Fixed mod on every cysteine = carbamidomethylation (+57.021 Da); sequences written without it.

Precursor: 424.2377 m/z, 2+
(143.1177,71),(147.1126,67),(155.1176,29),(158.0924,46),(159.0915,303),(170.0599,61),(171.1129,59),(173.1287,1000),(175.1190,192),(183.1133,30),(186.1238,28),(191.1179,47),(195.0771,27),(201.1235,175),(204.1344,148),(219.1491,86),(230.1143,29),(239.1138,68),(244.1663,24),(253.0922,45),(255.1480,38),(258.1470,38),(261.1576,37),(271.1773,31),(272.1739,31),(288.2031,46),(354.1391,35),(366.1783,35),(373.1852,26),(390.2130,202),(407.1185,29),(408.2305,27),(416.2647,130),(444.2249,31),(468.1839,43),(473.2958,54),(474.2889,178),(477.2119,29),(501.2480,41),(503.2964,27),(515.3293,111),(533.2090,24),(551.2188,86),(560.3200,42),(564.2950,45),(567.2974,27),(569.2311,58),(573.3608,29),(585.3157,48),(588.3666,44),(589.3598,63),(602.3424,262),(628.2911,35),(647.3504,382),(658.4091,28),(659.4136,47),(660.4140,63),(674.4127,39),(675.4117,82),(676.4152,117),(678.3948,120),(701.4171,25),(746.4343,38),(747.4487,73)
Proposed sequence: TVSGLWGK
Conf.: secure, 99%
Mods: none
Elemental formula: C39H62N10O11
Error: +1.1 ppm
Explained intensity: 47%
Bond coverage: 6 of 7
Precursor neutral mass: 846.461 Da
Residues whose order the peaks leave open: T1-V2
Ions assigned: 173.1287 is a_2, 647.3504 is y_6, 159.0915 is Imm-W, 390.2130 is y_3, 201.1235 is b_2, 204.1344 is y_2, 143.1177 is internal-GL-CO, 147.1126 is y_1, 171.1129 is internal-GL, 560.3200 is y_5, 258.1470 is internal-SGL, 444.2249 is internal-SGLW, 183.1133 is b_2-H2O, 186.1238 is y_2-H2O, 503.2964 is y_4, 373.1852 is y_3-NH3

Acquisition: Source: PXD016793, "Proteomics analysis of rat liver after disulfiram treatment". This sample is of Rattus norvegicus origin. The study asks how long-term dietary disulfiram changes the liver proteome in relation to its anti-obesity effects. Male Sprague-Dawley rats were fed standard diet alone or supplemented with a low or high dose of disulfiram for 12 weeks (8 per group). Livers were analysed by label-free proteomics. Experimental condition: strain: Sprague-Dawley; material: liver; treatment: disulfiram; dose: 100 mg/kg body weight; medium: standard diet; time: 12 weeks. Proteins were cut into peptides with trypsin. Peptides were fragmented with HCD and the spectra were recorded on Q Exactive.